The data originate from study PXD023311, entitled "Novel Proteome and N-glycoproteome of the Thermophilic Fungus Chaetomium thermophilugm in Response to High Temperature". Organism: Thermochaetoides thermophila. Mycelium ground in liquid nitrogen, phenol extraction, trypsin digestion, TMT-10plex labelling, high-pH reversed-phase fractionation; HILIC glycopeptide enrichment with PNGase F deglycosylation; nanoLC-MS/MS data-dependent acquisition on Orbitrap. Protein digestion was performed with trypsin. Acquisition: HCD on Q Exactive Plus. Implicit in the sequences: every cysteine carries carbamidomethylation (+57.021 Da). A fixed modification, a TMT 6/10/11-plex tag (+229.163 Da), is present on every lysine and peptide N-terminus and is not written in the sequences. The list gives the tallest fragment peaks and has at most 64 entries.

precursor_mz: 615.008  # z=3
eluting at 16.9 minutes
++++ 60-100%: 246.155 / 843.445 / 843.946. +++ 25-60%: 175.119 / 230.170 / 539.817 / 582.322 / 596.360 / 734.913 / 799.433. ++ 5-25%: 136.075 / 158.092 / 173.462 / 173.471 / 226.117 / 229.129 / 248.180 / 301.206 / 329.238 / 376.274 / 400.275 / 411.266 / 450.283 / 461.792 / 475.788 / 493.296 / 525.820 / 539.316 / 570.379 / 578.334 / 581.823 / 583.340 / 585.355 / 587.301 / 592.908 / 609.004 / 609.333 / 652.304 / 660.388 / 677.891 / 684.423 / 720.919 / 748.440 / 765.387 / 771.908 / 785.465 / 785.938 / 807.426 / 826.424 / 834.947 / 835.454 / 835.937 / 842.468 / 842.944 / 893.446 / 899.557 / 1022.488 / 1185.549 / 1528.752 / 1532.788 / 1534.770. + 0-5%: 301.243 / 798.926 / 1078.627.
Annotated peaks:
- 175.119: y1
- 246.155: y2
- 652.304: y5
- 765.387: y6
- 893.446: y7
- 1022.488: y8
- 1185.549: y9
- 771.908: y10^2
- 301.206: b1
- 411.266: b3^2
- 475.788: b4^2
- 1078.627: b5
- 539.817: b5^2
- 596.360: b6^2
- 677.891: b7^2
- 734.913: b8^2
- 799.433: b9^2
- 834.947: b10^2
- 158.092: y1-17
- 229.129: y2-17
- 609.004: p-18^3
- 609.333: p-17^3
- 136.075: immonium Y
- 230.170: cleaved tag
- 835.454: b10^2 M+1
Proposed peptides:
1. AKYEQIYNEAR | 0.99
Calculated monoisotopic mass: 1842.0041 Da
Intensity explained: 47%
Bonds covered: 10 of 10
Protein's organism: Chaetomium thermophilum
Residues the ladder does not order: none